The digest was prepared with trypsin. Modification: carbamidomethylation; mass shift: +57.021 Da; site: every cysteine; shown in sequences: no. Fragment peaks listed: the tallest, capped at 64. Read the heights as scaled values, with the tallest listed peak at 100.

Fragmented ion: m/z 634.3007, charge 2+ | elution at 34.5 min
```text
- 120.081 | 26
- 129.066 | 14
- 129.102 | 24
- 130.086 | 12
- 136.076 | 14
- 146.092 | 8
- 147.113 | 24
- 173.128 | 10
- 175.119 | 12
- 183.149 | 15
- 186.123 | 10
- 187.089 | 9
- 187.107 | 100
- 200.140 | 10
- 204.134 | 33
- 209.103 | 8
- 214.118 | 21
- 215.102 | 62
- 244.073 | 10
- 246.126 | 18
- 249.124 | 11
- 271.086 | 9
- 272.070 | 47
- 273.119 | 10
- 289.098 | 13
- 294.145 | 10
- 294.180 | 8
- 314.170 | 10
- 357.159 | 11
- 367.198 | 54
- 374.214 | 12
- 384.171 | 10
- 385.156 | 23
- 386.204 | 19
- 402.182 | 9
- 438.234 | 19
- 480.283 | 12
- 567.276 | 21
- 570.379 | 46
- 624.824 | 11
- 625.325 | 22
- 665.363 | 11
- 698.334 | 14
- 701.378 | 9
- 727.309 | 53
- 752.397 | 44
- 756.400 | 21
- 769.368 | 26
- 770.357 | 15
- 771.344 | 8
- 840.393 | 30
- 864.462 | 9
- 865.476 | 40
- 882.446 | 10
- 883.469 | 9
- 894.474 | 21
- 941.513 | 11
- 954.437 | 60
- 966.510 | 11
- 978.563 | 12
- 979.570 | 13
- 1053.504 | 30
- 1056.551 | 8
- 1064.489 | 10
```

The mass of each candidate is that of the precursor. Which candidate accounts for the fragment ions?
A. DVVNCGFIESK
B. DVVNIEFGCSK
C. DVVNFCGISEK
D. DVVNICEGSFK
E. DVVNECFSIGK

D, peptide DVVNICEGSFK. Matching the b and y ions to the spectrum gives 6 for A, 7 for B, 6 for C, 10 for D and 8 for E.

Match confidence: 0.99
Fragment matches:
* 147.11 = y1
* 294.18 = y2
* 438.23 = y4
* 567.28 = y5
* 727.31 = y6
* 840.39 = y7
* 954.44 = y8
* 1053.50 = y9
* 215.10 = b2
* 314.17 = b3
* 129.10 = y1-H2O
* 130.09 = y1-NH3
* 187.11 = a2
* 120.08 = immonium F
Further peaks fit a co-eluting peptide: QCLISNAIYGK, charge 2, m/z 633.83; its peaks: y2 204.13, b2 289.10, y3 367.20, b3 402.18, y4 480.28, y6 665.36, y7 752.40, y8 865.48, y9 978.56